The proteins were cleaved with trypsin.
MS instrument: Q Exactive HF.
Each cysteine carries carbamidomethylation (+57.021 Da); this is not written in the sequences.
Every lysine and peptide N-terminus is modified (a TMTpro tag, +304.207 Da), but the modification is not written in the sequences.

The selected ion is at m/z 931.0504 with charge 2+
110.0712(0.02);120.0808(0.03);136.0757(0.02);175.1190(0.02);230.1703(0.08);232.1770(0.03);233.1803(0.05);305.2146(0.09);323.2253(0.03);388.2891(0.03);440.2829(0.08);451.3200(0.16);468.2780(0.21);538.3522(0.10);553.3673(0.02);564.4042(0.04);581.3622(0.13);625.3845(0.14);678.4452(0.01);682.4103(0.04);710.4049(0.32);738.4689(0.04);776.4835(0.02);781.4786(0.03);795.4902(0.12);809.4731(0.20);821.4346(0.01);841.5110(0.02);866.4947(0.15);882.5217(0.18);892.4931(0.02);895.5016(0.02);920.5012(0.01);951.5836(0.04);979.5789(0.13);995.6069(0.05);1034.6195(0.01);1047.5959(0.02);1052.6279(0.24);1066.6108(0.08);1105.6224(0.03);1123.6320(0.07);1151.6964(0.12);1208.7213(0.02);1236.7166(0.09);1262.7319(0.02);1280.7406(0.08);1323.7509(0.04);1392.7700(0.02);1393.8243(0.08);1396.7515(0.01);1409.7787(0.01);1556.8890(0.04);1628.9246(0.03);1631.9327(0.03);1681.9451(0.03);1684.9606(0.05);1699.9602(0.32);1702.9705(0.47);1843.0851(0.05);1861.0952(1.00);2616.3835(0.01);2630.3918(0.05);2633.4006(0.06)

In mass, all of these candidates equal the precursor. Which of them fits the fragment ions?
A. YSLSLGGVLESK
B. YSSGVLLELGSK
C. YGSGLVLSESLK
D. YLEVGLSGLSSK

Choice D (YLEVGLSGLSSK).

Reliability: confident, 99%
Ion assignments: 136.0757 is immonium Y, 305.2146 is tag ion, 440.2829 is a1, 451.3200 is y1, 468.2780 is b1, 538.3522 is y2, 553.3673 is a2, 581.3622 is b2, 625.3845 is y3, 682.4103 is a3, 710.4049 is b3, 738.4689 is y4, 781.4786 is a4, 795.4902 is y5, 809.4731 is b4, 866.4947 is b5, 882.5217 is y6, 951.5836 is a6, 979.5789 is b6, 995.6069 is y7, 1034.6195 is y8-H2O, 1052.6279 is y8, 1066.6108 is b7, 1105.6224 is b8-H2O, 1123.6320 is b8, 1151.6964 is y9, 1208.7213 is a9, 1236.7166 is b9, 1262.7319 is y10-H2O, 1280.7406 is y10, 1323.7509 is b10, 1392.7700 is b11-H2O, 1393.8243 is y11, 1861.0952 is precursor